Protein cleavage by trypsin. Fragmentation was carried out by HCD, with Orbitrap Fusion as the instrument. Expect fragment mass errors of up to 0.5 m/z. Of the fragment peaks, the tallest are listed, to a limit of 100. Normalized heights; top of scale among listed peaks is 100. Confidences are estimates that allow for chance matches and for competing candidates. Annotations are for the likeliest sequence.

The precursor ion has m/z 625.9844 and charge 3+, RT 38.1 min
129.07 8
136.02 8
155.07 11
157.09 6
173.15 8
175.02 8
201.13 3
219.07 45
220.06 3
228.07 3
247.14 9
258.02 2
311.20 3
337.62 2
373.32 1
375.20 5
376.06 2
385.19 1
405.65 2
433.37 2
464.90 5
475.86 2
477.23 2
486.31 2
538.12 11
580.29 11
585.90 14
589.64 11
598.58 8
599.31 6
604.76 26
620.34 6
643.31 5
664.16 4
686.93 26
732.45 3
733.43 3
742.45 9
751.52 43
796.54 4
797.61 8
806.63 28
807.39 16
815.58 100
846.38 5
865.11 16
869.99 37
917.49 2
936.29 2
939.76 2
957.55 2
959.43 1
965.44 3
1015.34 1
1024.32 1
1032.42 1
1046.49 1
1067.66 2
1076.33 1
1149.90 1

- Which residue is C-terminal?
  It is arginine (R).

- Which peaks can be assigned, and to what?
  175.02 [y1 +R] | 464.90 [y7^2+] | 585.90 [y9^2+ +LE] | 643.31 [y10^2+ +D] | 686.93 [y11^2+ +S] | 751.52 [y12^2+ +E] | 815.58 [y13^2+ +Q] | 865.11 [y14^2+ +V] | 247.14 [b2 +M(ox)V] | 375.20 [b3 +Q] | 157.09 [y1-H2O] | 742.45 [y12-H2O^2+] | 806.63 [y13-H2O^2+] | 538.12 [y13-H2O^3+] | 219.07 [a2] | 376.06 [b3 13C]

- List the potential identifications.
  M(ox)VQESDLERHVTFLR
Conf.: 0.99
Other contenders: -